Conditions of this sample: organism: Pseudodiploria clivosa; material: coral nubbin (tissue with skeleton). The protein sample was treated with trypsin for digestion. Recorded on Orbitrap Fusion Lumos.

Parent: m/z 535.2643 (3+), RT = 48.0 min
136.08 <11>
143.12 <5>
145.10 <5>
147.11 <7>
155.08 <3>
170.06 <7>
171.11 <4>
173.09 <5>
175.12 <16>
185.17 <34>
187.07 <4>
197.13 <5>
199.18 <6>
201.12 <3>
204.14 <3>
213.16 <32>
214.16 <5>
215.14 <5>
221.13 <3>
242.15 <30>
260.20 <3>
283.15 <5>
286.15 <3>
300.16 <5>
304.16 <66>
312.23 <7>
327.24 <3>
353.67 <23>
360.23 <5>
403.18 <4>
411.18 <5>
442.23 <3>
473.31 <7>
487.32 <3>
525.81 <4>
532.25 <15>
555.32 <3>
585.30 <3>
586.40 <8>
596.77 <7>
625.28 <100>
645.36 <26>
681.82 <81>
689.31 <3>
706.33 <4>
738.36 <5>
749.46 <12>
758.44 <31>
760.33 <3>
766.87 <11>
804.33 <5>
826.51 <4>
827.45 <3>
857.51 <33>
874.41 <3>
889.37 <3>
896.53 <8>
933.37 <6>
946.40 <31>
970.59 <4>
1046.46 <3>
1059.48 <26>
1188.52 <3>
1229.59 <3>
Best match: not identified